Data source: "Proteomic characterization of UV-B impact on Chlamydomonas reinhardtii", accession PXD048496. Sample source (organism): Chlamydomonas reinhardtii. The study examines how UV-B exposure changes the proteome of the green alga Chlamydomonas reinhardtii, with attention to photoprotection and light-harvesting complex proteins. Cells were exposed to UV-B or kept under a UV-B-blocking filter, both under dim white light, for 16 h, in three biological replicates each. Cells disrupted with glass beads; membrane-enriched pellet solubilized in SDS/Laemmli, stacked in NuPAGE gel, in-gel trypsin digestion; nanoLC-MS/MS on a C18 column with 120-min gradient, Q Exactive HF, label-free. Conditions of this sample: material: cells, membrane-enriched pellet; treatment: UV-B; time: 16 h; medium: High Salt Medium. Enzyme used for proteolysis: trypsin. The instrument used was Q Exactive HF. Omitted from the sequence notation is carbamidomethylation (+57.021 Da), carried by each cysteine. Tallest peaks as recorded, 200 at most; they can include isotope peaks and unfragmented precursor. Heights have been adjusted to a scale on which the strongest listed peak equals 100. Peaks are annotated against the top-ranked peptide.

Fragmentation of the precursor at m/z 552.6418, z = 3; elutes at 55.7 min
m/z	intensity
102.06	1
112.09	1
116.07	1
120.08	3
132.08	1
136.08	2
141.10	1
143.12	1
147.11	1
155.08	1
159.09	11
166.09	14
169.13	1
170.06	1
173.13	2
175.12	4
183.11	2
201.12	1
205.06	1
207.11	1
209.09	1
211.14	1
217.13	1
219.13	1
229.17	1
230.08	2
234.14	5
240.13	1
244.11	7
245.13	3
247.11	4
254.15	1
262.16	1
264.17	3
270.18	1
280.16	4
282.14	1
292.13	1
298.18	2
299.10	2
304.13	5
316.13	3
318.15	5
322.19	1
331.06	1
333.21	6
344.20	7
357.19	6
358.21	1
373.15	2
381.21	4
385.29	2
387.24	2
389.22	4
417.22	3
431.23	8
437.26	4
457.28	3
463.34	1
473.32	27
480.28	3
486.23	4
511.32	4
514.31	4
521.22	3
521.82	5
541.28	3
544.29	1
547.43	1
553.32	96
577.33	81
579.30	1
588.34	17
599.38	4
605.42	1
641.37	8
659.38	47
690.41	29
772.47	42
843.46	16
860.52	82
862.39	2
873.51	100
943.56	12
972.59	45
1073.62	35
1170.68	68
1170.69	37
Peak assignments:
m/z 175.12: y1 +R
m/z 473.32: y4 +GLK
m/z 588.34: y5 +D
m/z 659.38: y6 +A
m/z 772.47: y7 +L
m/z 873.51: y8 +T
m/z 437.26: y8^2
m/z 972.59: y9 +V
m/z 1073.62: y10 +T
m/z 1170.69: y11 +P
m/z 357.19: b3 +LGW
m/z 486.23: b4 +E
m/z 641.37: y6-H2O
m/z 577.33: y11-NH3^2
m/z 143.12: a2
m/z 173.13: int. TV-CO
m/z 183.11: int. TV-H2O
m/z 201.12: int. TV
m/z 244.11: int. GW
m/z 280.16: int. PTV-H2O
m/z 298.18: int. PTV
m/z 316.13: int. WE
m/z 373.15: int. GWE
m/z 102.06: E immonium
m/z 112.09: R-NH3 immonium
m/z 159.09: W immonium
Likeliest peptide: LGWEPTVTLADGLKR (99%)
Modifications: none
Molecular formula: C75H122N20O22
Precursor error: -0.4 ppm
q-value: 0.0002
Precursor neutral mass: 1654.904 Da